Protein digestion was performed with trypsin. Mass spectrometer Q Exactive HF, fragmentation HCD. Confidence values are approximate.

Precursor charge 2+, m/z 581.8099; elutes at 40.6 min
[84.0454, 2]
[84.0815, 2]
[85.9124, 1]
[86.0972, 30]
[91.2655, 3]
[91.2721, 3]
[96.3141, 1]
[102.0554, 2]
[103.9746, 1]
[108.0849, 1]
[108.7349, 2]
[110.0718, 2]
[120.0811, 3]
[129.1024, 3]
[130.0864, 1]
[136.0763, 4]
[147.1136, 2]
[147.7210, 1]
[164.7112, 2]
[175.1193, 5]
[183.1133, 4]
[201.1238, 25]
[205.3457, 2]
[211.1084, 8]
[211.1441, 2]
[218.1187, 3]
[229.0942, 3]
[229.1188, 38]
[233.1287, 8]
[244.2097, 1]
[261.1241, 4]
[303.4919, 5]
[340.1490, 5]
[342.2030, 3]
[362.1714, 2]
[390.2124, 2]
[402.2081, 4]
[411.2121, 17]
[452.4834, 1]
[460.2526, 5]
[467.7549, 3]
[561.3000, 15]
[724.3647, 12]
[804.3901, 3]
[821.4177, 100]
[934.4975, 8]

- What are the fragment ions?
  175.1193 (y1 +R); 460.2526 (y4 +GVE); 561.3000 (y5 +T); 724.3647 (y6 +Y); 821.4177 (y7 +P); 411.2121 (y7²⁺); 934.4975 (y8 +I); 467.7549 (y8²⁺); 229.1188 (b2 +EV); 342.2030 (b3 +I); 804.3901 (y7-NH3); 402.2081 (y7-H2O²⁺); 211.1084 (b2-H2O); 102.0554 (a1); 201.1238 (a2); 211.1441 (int(IP)); 233.1287 (int(PY-CO)); 261.1241 (int(PY)); 362.1714 (int(PYT)); 84.0454 (immonium E-H2O); 86.0972 (immonium L/I); 136.0763 (immonium Y)

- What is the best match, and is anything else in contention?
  {"EVIPYTGVER": "confident"}

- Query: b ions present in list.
  b2 and b3.

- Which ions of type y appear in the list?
  y1, y4, y5, y6, y7 and y8.

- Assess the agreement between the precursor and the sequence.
  The mass error is +1.9 ppm, as the calculated m/z is 581.8088.

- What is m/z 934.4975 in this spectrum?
  Assignment for m/z 934.4975: y8, i.e. the last 8 residues (IPYTGVER), charge 1+.